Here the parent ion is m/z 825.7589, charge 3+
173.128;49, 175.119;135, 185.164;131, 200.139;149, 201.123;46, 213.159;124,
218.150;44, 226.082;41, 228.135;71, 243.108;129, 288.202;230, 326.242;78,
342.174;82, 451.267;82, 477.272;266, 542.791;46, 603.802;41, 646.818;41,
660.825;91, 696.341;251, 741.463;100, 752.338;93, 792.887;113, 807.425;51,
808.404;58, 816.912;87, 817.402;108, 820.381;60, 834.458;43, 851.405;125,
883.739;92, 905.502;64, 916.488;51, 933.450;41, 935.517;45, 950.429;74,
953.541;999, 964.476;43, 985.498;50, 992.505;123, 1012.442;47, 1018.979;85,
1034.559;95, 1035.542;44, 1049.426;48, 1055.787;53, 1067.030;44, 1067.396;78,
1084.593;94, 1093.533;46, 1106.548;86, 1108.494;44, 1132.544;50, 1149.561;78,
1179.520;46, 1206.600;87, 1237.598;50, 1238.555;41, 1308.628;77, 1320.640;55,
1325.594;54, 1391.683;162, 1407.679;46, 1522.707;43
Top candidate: LVILHEEAEDGNAMPDLERPVK
Conf.: very high
Could also be: none found
Modified residues: none
Elemental formula: C107H175N29O36S
Monoisotopic mass: 2474.2475 Da
Explained intensity: 54%
Cleavages seen: 14 of 21
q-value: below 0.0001
Precursor neutral mass: 2474.255 Da
Residues the ladder does not order: L1-V2, P15-D16, L17-R19, P20-K22
Matched peaks:
  185.164 a2
  213.159 b2
  243.108 internal-GNA
  326.242 b3
  477.272 y8++
  542.791 y9++
  603.802 b11++
  660.825 b12++
  696.341 b13++
  741.463 y6
  834.458 b7
  905.502 b8
  935.517 y8-H2O
  950.429 y17++
  953.541 y8
  1018.979 y18++
  1034.559 b9
  1067.030 b19++
  1084.593 y9
  1106.548 b20-H2O++
  1149.561 b10
  1206.600 b11
  1320.640 b12
  1391.683 b13
  1522.707 b14

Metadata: The sample was taken from Nasonia vitripennis. The sample was digested using trypsin. The measurements were made on Q Exactive HF.